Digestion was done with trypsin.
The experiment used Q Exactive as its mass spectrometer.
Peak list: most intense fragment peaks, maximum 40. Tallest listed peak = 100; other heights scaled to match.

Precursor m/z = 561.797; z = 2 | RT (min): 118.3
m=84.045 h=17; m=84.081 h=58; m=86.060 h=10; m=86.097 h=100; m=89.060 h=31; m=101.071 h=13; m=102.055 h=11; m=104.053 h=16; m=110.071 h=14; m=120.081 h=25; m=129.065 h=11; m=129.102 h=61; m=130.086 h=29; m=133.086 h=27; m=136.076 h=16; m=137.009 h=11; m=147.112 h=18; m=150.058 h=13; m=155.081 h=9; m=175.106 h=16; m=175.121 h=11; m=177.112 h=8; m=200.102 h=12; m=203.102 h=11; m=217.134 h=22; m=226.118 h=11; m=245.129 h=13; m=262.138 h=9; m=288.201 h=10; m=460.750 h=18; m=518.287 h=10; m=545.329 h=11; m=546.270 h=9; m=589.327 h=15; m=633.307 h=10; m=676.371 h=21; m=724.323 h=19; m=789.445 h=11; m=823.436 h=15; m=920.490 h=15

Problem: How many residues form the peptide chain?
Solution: Peptide length = 10 residues.

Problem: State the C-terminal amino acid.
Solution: K = lysine.

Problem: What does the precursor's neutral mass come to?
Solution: In daltons, 1121.579, from (m/z − 1.00728) × 2.

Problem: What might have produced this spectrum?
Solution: TTPFMGIIDK
Estimated confidence: 99%

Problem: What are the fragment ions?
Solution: 84.081 = immonium K-NH3; 86.097 = immonium L/I; 104.053 = immonium M; 120.081 = immonium F; 129.102 = y1-H2O+; 130.086 = y1-NH3+; 147.112 = y1+; 175.106 = a2+; 203.102 = b2+; 262.138 = y2+; 460.750 = y8++; 545.329 = y5+; 546.270 = int. PFMGI; 676.371 = y6+; 823.436 = y7+; 920.490 = y8+

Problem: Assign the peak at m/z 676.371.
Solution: mz=676.371; ion=y6+; description=the last 6 residues (MGIIDK), charge 1+

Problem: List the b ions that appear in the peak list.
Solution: b2.